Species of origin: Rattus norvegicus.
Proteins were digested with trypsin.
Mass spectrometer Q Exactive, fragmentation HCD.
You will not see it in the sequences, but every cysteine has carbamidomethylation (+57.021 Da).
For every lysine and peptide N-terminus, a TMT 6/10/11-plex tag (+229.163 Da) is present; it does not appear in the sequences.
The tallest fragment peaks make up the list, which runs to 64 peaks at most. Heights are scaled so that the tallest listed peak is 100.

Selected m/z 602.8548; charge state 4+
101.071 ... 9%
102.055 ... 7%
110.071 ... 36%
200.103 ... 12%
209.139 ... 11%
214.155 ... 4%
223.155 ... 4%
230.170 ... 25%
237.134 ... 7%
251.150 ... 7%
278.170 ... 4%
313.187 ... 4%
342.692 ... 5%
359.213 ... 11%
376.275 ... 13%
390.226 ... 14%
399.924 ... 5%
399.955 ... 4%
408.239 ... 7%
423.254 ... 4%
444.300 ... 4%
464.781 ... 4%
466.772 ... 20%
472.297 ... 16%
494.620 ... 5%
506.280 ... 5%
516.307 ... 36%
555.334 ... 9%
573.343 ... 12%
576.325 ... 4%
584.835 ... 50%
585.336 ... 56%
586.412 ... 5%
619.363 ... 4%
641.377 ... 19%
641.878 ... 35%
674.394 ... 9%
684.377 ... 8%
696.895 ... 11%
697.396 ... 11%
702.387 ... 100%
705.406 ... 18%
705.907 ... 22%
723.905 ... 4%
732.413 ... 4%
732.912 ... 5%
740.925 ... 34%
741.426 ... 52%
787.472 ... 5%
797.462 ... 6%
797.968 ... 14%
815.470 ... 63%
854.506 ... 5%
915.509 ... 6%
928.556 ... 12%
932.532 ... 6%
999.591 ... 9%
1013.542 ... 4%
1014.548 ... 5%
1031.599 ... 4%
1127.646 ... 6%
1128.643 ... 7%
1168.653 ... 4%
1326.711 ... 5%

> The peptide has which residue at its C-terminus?
K (lysine).

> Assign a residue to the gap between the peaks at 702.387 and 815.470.
Gap: 113.083 | Match: leucine or isoleucine (L/I) | Residue mass: 113.084

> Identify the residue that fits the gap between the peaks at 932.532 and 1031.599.
Gap 99.067: valine (V), residue mass 99.068.

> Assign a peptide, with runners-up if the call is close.
EITELIAQLHVSSRPEK
Reliability: secure

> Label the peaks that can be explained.
* 101.071 = immonium Q
* 102.055 = immonium E
* 110.071 = immonium H
* 200.103 = internal-AQ
* 209.139 = internal-HV-CO
* 223.155 = internal-LH-CO
* 230.170 = tag ion
* 237.134 = internal-HV
* 251.150 = internal-LH
* 313.187 = internal-IAQ
* 359.213 = b_1
* 376.275 = y_1
* 390.226 = y_8(3+)
* 423.254 = y_5(2+)
* 444.300 = a_2
* 466.772 = y_6(2+)
* 472.297 = b_2
* 516.307 = y_7(2+)
* 555.334 = b_3-H2O
* 573.343 = b_3
* 576.325 = y_8-NH3(2+)
* 584.835 = y_8(2+)
* 585.336 = y_8(2+) M+1
* 641.377 = y_9(2+)
* 674.394 = a_4
* 684.377 = b_4-H2O
* 696.895 = y_10-NH3(2+)
* 697.396 = y_10-NH3(2+) M+1
* 702.387 = b_4
* 705.406 = y_10(2+)
* 705.907 = y_10(2+) M+1
* 732.413 = y_11-NH3(2+)
* 732.912 = y_11-NH3(2+) M+1
* 740.925 = y_11(2+)
* 741.426 = y_11(2+) M+1
* 787.472 = a_5
* 797.462 = y_12(2+)
* 815.470 = b_5
* 915.509 = y_6-NH3
* 928.556 = b_6
* 932.532 = y_6
* 999.591 = b_7
* 1031.599 = y_7
* 1127.646 = b_8
* 1128.643 = b_8 M+1
* 1168.653 = y_8

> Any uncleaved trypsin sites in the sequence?
It has none.

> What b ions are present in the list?
b1, b2, b3, b4, b5, b6, b7 and b8.

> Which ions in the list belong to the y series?
y1, y5, y6, y7, y8, y9, y10, y11 and y12.